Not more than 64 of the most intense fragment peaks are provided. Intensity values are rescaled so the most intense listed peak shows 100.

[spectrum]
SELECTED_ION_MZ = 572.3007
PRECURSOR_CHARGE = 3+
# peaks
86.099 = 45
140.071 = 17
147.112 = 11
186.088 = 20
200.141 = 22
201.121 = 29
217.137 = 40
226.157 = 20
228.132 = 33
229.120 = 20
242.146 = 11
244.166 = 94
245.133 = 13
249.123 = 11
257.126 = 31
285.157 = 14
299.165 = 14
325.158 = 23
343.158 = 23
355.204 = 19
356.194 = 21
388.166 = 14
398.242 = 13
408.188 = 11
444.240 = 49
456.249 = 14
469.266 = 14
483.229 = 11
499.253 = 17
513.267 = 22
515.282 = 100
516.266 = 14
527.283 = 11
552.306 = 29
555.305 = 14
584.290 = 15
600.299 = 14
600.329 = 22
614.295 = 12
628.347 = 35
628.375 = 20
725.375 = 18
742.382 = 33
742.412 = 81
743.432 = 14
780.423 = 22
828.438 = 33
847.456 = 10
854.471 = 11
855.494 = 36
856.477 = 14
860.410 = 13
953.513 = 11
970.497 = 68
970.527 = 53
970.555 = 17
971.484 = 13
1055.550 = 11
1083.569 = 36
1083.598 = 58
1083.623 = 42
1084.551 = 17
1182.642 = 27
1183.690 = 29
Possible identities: {"M[Oxidation]IASQVVDINLAAEPK": "99%"}
Modified residues: oxidation on M1
Elemental formula: C74H127N19O25S
Calculated mass: 1713.8971 Da
Mass error: -9.8 ppm
Intensity explained: 37%
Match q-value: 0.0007
Precursor neutral mass: 1713.880 Da
Stretches of unproven order: M1-V7, A13-E14
Fragment annotation:
imm(L/I): 86.099
y1: 147.112
y2-H2O: 226.157
y2: 244.166
y3-H2O: 355.204
y4: 444.240
int(DINL): 456.249
y5: 515.282
y6: 628.375
y7-NH3: 725.375
y7: 742.412
y8: 855.494
b8: 860.410
y9-NH3: 953.513
y9: 970.527
b11-H2O: 1182.642

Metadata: The analysed material came from Homo sapiens. Experimental condition: strain: 201B7 induced pluripotent stem cell line (passage 32); material: cell lysate tryptic digest. Proteins were proteolysed with trypsin. The instrument in this experiment was TripleTOF 5600.